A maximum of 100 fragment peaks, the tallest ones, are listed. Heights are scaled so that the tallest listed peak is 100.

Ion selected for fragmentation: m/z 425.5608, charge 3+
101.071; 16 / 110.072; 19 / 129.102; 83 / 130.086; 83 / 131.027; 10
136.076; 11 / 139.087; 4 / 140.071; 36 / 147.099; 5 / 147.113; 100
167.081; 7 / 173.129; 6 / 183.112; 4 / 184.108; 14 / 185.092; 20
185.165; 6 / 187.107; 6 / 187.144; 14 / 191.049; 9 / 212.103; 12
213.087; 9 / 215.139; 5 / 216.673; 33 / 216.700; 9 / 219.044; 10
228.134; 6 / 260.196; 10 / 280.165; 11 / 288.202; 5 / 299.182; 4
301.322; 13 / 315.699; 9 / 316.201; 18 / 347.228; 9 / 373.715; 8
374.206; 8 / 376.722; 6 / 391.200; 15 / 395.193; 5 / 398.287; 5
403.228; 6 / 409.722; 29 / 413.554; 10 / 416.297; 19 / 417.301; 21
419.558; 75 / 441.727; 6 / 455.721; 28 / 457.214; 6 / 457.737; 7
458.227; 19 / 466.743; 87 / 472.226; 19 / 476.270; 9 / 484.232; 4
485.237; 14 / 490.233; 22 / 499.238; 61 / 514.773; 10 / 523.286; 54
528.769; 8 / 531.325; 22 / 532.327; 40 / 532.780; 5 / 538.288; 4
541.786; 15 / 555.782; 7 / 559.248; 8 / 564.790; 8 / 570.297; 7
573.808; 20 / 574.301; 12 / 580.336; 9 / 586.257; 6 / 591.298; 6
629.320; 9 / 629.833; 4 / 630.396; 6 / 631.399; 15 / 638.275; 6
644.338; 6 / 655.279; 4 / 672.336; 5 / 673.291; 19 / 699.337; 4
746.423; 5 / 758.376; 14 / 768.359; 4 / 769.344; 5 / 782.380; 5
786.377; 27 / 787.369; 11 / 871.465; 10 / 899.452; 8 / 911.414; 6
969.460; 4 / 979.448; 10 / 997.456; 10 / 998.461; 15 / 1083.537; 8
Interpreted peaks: [(147.113, "y1"), (260.196, "y2"), (347.228, "y3"), (476.270, "y4"), (591.298, "y5"), (374.206, "y6^2+"), (409.722, "y7^2+"), (466.743, "y8^2+"), (523.286, "y9^2+"), (573.808, "y10^2+"), (564.790, "b10^2+"), (129.102, "y1-18"), (130.086, "y1-17"), (457.737, "y8-18^2+"), (458.227, "y8-17^2+"), (514.773, "y9-17^2+"), (212.103, "b2-18"), (213.087, "b2-17"), (782.380, "b7-17"), (391.200, "b7-18^2+"), (911.414, "b8-17"), (455.721, "b8-18^2+"), (998.461, "b9-17"), (499.238, "b9-18^2+"), (555.782, "b10-18^2+"), (101.071, "a1"), (419.558, "precursor-18^3+"), (187.144, "internal TL-28"), (215.139, "internal TL"), (228.134, "internal LN"), (457.214, "internal NARD")]
Plausible peptides:
1. QTLNARDESIK | high
Mods: none
Elemental formula: C52H91N17O20
Precursor mass error: -1.6 ppm
Share of listed intensity explained: 52%
Bond coverage: 10 of 10
Residues whose order the peaks leave open: none

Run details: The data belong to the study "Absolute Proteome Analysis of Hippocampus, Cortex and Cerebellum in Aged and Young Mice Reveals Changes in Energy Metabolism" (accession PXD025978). The sample under study is from Mus musculus. Recorded for this sample: strain: C57BL/10J; extract: SDS lysate, MED FASP LysC and trypsin digest. Proteins were digested with trypsin. Acquired on Q Exactive HF with HCD.